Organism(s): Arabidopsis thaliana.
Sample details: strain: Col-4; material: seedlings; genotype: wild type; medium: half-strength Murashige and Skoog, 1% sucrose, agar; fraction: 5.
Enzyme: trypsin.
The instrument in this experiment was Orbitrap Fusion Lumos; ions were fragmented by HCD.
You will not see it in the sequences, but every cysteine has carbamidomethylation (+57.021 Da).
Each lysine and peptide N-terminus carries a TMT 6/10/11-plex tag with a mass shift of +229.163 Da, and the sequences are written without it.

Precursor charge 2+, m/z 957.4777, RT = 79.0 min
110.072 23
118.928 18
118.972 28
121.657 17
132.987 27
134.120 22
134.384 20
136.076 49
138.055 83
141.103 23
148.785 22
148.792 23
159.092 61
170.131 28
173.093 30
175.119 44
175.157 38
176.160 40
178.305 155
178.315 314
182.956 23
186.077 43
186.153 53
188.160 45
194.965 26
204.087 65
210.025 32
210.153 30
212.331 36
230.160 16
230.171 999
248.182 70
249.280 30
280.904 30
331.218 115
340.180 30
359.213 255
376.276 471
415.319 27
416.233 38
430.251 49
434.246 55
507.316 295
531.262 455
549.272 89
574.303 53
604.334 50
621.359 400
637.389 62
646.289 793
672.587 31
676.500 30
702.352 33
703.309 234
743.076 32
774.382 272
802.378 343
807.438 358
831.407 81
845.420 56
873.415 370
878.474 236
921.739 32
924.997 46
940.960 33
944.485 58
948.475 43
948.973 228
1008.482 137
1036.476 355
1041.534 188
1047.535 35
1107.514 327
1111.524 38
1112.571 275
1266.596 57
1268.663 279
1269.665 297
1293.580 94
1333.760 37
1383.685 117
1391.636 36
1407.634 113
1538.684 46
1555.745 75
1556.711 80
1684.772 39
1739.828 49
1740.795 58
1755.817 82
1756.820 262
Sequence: EGDN(+0.98)GVAYAWNMK
Conf.: very high
PTMs: deamidation on N4 | Calculated mass: 1912.9395 Da | Precursor mass error: +0.7 ppm | Bond coverage: 12 of 12 | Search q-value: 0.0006
Ions assigned:
376.276  y1
507.316  y2
621.359  y3
807.438  y4
878.474  y5
1041.534  y6
1112.571  y7
1268.663  y9
1383.685  y10
1555.745  y12
359.213  b1
416.233  b2
531.262  b3
646.289  b4
703.309  b5
802.378  b6
873.415  b7
1036.476  b8
1107.514  b9
1293.580  b10
1407.634  b11
1538.684  b12
604.334  y3-NH3
331.218  a1
774.382  a6
845.420  a7
1008.482  a8
948.475  precursor-H2O^2
948.973  precursor-NH3^2
136.076  immonium Y
159.092  immonium W
230.171  whole tag
1269.665  y9+i